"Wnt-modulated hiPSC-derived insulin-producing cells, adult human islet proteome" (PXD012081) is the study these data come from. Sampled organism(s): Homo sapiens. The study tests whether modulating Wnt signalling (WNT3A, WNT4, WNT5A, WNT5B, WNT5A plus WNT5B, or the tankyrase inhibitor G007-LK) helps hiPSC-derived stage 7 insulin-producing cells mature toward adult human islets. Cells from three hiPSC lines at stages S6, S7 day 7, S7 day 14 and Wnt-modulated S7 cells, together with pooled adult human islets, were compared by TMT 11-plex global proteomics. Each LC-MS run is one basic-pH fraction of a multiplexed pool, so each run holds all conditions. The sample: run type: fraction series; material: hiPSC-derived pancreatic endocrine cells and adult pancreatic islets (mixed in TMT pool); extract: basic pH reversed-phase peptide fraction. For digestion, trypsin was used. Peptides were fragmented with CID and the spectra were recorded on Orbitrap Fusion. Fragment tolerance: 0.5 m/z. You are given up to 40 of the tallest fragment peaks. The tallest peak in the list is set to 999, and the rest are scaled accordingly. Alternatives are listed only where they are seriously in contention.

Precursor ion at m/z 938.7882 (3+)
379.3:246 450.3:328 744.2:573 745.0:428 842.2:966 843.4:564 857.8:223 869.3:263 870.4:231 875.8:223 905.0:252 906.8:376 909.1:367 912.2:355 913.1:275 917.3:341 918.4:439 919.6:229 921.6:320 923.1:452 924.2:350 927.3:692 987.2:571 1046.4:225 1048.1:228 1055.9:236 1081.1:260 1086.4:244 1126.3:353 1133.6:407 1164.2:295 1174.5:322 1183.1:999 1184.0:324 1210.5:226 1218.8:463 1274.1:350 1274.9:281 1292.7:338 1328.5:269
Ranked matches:
1. (tmt)-NVVDGQPFTNWYDNGSNQVAFGR	0.60
2. anything else	0.40
Measured neutral mass: 2813.343 Da
Peaks accounted for:
* 379.3 = y(3)
* 450.3 = y(4)
* 744.2 = b(11)^2
* 842.2 = b(6)
* 843.4 = b(6) 13C
* 987.2 = y(17)^2
* 1086.4 = b(8)
* 1133.6 = b(18)^2
* 1164.2 = y(11)
* 1183.1 = b(19)^2
* 1218.8 = b(20)^2